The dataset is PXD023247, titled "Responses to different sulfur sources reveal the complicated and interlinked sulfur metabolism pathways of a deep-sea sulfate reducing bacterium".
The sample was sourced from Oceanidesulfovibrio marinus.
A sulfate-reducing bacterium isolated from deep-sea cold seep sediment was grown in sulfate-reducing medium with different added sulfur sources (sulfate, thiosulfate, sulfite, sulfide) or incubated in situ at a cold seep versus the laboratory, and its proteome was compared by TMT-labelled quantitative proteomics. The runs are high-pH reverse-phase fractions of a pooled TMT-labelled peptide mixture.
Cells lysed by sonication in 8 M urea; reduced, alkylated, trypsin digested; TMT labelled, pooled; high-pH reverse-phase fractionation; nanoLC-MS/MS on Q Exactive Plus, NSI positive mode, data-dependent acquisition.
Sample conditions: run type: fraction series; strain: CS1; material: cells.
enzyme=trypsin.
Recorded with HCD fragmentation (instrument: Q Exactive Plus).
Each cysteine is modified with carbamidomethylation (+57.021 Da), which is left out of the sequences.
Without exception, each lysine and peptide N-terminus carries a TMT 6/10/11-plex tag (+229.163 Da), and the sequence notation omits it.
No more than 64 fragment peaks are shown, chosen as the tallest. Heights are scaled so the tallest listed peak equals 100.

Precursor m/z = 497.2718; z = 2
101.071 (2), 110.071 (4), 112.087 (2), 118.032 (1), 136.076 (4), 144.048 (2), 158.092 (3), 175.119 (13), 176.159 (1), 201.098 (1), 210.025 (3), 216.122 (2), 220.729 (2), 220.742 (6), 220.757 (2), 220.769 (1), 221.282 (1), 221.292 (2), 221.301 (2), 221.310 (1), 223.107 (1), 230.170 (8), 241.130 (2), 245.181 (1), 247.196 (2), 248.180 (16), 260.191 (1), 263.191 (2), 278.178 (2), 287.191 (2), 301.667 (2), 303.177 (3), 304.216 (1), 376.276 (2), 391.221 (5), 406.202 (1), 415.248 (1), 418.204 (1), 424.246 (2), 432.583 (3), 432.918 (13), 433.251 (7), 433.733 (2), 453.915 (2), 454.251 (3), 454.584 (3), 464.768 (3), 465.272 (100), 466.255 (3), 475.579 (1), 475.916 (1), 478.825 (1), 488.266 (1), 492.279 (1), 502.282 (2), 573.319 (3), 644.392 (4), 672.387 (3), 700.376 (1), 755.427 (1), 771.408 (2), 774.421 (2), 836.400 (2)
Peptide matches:
#1 GTNAVM[Oxidation]R | fairly confident
Elemental formula: C37[13C]4H73N12[15N]O13S
Matched intensity: 51%
Backbone bonds with an ion: 5 of 6
Precursor neutral mass: 992.529 Da
Order not fixed by the main ion series: T2-N3
Assignments: 112.087 [imm R-NH3] | 158.092 [y1-NH3] | 175.119 [y1] | 230.170 [cleaved tag] | 287.191 [b1] | 465.272 [parent-CH4SO^2+] | 488.266 [parent-H2O^2+] | 502.282 [b3] | 573.319 [b4] | 644.392 [a5] | 672.387 [b5] | 755.427 [b6-CH4SO]